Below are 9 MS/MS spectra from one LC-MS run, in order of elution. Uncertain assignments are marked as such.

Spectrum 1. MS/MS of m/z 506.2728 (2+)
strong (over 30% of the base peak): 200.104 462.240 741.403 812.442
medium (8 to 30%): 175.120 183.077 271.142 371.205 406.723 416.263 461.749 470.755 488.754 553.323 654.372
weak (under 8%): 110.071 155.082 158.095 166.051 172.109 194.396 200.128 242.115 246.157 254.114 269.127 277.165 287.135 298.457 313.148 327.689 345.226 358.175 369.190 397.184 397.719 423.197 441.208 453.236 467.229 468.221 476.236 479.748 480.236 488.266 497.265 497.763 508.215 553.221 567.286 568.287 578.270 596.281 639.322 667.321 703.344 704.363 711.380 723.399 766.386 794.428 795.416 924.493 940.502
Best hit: AQASTHAVAR (firm, 99%)
Peak identities: 110.071 -> immonium H; 158.095 -> y1-17; 172.109 -> a2; 175.120 -> y1; 183.077 -> b2-17; 200.104 -> b2; 246.157 -> y2; 254.114 -> b3-17; 269.127 -> QAS-18 internal; 271.142 -> b3; 277.165 -> y5^2; 287.135 -> QAS internal; 327.689 -> y6^2; 345.226 -> y3; 358.175 -> b4; 371.205 -> y7^2; 397.184 -> ASTH internal; 397.719 -> y8-18^2; 406.723 -> y8^2; 416.263 -> y4; 441.208 -> b5-18; 461.749 -> y9-18^2; 462.240 -> y9-17^2; 470.755 -> y9^2; 497.265 -> prec-18^2; 497.763 -> prec-17^2; 553.323 -> y5; 568.287 -> a6; 578.270 -> b6-18; 596.281 -> b6; 639.322 -> a7; 654.372 -> y6; 667.321 -> b7; 723.399 -> y7-18; 741.403 -> y7; 766.386 -> b8; 794.428 -> y8-18; 795.416 -> y8-17; 812.442 -> y8; 940.502 -> y9

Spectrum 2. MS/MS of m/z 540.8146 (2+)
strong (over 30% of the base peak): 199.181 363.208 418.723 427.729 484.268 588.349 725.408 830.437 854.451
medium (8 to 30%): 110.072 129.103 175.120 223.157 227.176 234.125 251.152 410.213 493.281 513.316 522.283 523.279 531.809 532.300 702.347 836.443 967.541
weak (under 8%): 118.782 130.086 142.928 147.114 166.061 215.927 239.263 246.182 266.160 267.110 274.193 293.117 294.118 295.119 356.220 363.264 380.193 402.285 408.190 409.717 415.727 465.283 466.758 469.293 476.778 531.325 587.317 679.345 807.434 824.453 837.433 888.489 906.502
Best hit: ILEHGEKVR (firm, 99%)
Peak identities: 110.072 -> immonium H; 175.120 -> y1; 199.181 -> a2; 227.176 -> b2; 267.110 -> EH internal; 356.220 -> b3; 363.208 -> y6^2; 380.193 -> LEH internal; 402.285 -> y3; 418.723 -> y7-18^2; 427.729 -> y7^2; 465.283 -> a4; 484.268 -> y8^2; 493.281 -> b4; 513.316 -> y4-18; 531.325 -> y4; 531.809 -> prec-18^2; 532.300 -> prec-17^2; 588.349 -> y5; 679.345 -> b6; 725.408 -> y6; 807.434 -> b7; 836.443 -> y7-18; 837.433 -> y7-17; 854.451 -> y7; 888.489 -> b8-18; 906.502 -> b8; 967.541 -> y8

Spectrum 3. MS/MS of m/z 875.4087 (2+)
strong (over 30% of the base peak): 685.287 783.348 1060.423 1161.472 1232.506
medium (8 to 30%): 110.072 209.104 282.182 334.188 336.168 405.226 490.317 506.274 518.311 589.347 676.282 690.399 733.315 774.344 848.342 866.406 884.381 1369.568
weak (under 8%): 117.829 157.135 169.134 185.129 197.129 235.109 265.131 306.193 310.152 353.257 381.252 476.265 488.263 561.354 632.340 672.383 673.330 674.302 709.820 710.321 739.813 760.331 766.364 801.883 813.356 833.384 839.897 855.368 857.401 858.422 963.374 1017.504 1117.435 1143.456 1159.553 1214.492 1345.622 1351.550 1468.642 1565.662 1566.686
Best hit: ALPVHATPDDGRDGEAE (firm, 99%)
Peak identities: 110.072 -> immonium H; 157.135 -> a2; 169.134 -> PV-28 internal; 185.129 -> b2; 197.129 -> PV internal; 209.104 -> HA internal; 282.182 -> b3; 310.152 -> HAT internal; 334.188 -> PVH internal; 353.257 -> a4; 381.252 -> b4; 405.226 -> PVHA internal; 490.317 -> a5; 506.274 -> PVHAT internal; 518.311 -> b5; 561.354 -> a6; 589.347 -> b6; 672.383 -> b7-18; 673.330 -> b13^2; 685.287 -> y13^2; 690.399 -> b7; 733.315 -> y7; 766.364 -> b15^2; 774.344 -> y15-18^2; 783.348 -> y15^2; 801.883 -> b16^2; 839.897 -> y16^2; 848.342 -> y8; 866.406 -> prec-18^2; 963.374 -> y9; 1017.504 -> b10; 1060.423 -> y10; 1143.456 -> y11-18; 1161.472 -> y11; 1214.492 -> y12-18; 1232.506 -> y12; 1351.550 -> y13-18; 1369.568 -> y13; 1468.642 -> y14

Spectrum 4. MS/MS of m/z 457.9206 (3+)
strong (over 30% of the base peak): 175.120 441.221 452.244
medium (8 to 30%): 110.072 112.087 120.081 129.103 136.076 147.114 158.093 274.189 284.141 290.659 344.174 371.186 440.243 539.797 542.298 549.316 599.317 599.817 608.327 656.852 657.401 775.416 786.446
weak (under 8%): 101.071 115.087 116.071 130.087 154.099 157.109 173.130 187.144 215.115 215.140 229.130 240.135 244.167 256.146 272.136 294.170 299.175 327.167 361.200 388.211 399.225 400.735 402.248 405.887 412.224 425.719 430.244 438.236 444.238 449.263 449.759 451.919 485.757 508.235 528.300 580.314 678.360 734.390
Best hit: RHFRPEFLNR (firm, 99%)
Peak identities: 110.072 -> immonium H; 112.087 -> immonium R-17; 120.081 -> immonium F; 157.109 -> y1-18; 158.093 -> y1-17; 175.120 -> y1; 272.136 -> y2-17; 290.659 -> b4-17^2; 294.170 -> b2; 299.175 -> b4^2; 388.211 -> y6^2; 402.248 -> y3; 405.887 -> y9^3; 412.224 -> b6^2; 451.919 -> prec-18^3; 452.244 -> prec-17^3; 485.757 -> b7^2; 539.797 -> y8^2; 542.298 -> b8^2; 549.316 -> y4; 580.314 -> b4-17; 599.317 -> b9^2; 599.817 -> y9-17^2; 608.327 -> y9^2; 678.360 -> y5; 775.416 -> y6

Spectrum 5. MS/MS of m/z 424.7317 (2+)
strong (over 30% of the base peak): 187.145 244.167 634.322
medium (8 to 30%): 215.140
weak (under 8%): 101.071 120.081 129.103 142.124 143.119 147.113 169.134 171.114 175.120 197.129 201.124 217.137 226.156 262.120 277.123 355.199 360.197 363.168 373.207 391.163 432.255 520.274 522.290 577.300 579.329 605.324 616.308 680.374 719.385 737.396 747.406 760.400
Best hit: TLGGFEPK (firm, 99%)
Peak identities: 120.081 -> immonium F; 129.103 -> y1-18; 143.119 -> LG-28 internal; 147.113 -> y1; 171.114 -> LG internal; 187.145 -> a2; 197.129 -> b2-18; 215.140 -> b2; 226.156 -> y2-18; 244.167 -> y2; 262.120 -> GGF internal; 355.199 -> y3-18; 373.207 -> y3; 391.163 -> GGFE internal; 520.274 -> y4; 577.300 -> y5; 616.308 -> y6-18; 634.322 -> y6; 747.406 -> y7

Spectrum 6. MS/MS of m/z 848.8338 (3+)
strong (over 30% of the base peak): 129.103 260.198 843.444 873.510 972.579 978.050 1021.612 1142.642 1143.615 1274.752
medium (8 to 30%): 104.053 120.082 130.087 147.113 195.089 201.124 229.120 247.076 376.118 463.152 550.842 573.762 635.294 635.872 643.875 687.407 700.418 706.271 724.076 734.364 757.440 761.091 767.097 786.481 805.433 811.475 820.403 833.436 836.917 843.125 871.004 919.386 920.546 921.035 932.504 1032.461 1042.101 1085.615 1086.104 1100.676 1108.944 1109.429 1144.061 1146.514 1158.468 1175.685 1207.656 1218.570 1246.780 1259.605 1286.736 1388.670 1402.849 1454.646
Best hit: LEELGRLPLPGVKPLVVVGAGGSMR (good, 90%)
Peak identities: 104.053 -> immonium M; 635.294 -> y7; 635.872 -> y13^2; 734.364 -> y8; 811.475 -> b7; 833.436 -> y9; 932.504 -> y10; 1021.612 -> b9; 1142.642 -> y12; 1175.685 -> b11; 1274.752 -> b12; 1402.849 -> b13

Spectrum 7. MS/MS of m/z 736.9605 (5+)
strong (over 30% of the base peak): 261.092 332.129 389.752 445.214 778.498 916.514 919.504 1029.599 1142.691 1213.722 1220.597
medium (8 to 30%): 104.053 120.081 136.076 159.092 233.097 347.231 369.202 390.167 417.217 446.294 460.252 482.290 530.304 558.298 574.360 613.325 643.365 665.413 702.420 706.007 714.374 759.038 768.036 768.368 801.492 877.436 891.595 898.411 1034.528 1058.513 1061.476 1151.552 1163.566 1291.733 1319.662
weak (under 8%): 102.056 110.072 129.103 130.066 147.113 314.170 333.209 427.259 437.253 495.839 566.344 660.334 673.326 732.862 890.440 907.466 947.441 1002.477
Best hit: AAEHPHISHVYYRPSSAPDWPYELYTMIHGR (tentative, 60%)
Peak identities: 102.056 -> immonium E; 104.053 -> immonium M; 110.072 -> immonium H; 136.076 -> immonium Y; 159.092 -> immonium W; 369.202 -> y3; 482.290 -> y4; 613.325 -> y5; 706.007 -> b19^3; 714.374 -> y6; 768.036 -> b20^3; 768.368 -> b20^3 M+1; 877.436 -> y7; 1058.513 -> b19^2; 1151.552 -> b20^2
Likely interfering peptide: RAPGLAVILVGEDPASQVYVR/3 at m/z 737.42, with 437.253 -> y3; 566.344 -> b6; 665.413 -> b7; 778.498 -> b8; 919.504 -> y8; 1034.528 -> y9; 1220.597 -> y11; 1319.662 -> y12

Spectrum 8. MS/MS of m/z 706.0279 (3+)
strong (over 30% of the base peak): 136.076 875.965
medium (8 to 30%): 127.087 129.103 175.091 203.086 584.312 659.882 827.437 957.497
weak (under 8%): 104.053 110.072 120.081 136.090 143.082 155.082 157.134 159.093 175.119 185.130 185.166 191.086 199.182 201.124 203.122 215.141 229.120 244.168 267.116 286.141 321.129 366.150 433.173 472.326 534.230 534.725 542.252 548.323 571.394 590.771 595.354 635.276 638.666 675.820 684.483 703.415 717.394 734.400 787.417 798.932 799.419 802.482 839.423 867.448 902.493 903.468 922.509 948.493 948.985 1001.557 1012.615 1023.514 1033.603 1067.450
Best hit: AMYPGYDERYADLVALLR (firm, 99%)
Peak identities: 104.053 -> immonium M; 127.087 -> PG-28 internal; 136.076 -> immonium Y; 155.082 -> PG internal; 157.134 -> AL-28 internal; 175.091 -> a2; 175.119 -> y1; 185.130 -> AL internal; 201.124 -> DL-28 internal; 203.086 -> b2; 229.120 -> DL internal; 366.150 -> b3; 433.173 -> PGYD internal; 472.326 -> y4; 571.394 -> y5; 584.312 -> y15^3; 595.354 -> y10^2; 638.666 -> y16^3; 659.882 -> y11^2; 684.483 -> y6; 717.394 -> y12^2; 798.932 -> y13^2; 827.437 -> y14^2; 867.448 -> y15-17^2; 875.965 -> y15^2; 948.493 -> y16-18^2; 948.985 -> y16-17^2; 957.497 -> y16^2; 1033.603 -> y9

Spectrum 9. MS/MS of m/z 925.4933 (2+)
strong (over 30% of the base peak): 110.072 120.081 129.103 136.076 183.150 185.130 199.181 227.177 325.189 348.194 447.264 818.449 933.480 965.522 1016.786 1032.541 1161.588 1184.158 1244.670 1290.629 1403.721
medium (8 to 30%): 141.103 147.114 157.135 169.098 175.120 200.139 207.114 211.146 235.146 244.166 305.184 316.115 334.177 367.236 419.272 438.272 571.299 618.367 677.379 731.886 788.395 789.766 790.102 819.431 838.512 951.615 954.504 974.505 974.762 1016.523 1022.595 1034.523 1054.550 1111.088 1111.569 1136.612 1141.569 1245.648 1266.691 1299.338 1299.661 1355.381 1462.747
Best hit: IAYVLEEVDAEMQVLK (firm, 99%)
Peak identities: 129.103 -> y1-18; 136.076 -> immonium Y; 147.114 -> y1; 157.135 -> a2; 185.130 -> b2; 316.115 -> DAE internal; 334.177 -> AYV internal; 348.194 -> b3; 447.264 -> b4; 618.367 -> y5; 818.449 -> y7; 933.480 -> y8; 1032.541 -> b9; 1161.588 -> y10; 1290.629 -> y11; 1403.721 -> y12

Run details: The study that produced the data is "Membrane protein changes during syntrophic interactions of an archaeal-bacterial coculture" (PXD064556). Species in the dataset: Nitratidesulfovibrio vulgaris str. Hildenborough and Methanococcus maripaludis S2. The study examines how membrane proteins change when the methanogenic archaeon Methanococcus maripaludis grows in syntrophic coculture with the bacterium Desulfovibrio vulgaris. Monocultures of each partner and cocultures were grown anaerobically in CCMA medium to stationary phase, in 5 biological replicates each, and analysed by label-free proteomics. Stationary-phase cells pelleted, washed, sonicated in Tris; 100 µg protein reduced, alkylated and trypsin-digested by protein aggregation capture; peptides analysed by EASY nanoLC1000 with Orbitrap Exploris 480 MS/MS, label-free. Recorded for this sample: material: whole cells; medium: CCMA medium, anaerobic, 37 °C; time: stationary phase. Digest: trypsin. How were the spectra acquired? On Orbitrap Exploris 480, using HCD.